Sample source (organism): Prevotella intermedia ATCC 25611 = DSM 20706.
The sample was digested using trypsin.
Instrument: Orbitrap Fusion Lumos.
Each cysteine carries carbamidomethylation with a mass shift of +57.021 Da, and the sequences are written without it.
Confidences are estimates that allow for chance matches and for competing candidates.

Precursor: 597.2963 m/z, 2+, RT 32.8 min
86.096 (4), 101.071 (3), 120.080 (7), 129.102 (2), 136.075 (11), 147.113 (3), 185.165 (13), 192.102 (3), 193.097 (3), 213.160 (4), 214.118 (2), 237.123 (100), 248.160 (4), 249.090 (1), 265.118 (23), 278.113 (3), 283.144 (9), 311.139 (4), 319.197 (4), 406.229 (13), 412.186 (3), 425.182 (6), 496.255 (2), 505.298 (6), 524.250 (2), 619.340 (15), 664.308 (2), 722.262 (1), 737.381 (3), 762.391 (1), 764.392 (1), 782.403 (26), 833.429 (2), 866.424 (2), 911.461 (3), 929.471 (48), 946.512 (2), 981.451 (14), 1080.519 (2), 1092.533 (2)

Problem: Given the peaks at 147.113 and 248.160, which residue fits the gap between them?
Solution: A difference of 101.047 is observed; it matches threonine (T), residue mass 101.048.

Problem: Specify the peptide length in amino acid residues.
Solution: Residue count: 10.

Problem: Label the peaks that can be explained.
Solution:
147.11 y1 +K
248.16 y2 +T
319.20 y3 +A
406.23 y4 +S
505.30 y5 +V
619.34 y6 +N
782.40 y7 +Y
929.47 y8 +F
1092.53 y9 +Y
265.12 b2 +TY
412.19 b3 +F
129.10 y1-H2O
764.39 y7-H2O
911.46 y8-H2O
237.12 a2
214.12 internal NV
278.11 internal YN
283.14 internal YF-CO
311.14 internal YF
425.18 internal FYN
524.25 internal FYNV
120.08 immonium F
136.08 immonium Y

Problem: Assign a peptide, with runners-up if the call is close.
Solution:
- TYFYNVSATK (high, 99%)
Further peaks fit a co-eluting peptide: LVDEYQDAIK/2 at m/z 597.30, with b2 213.16, y6 737.38, y7 866.42, y8 981.45, y9 1080.52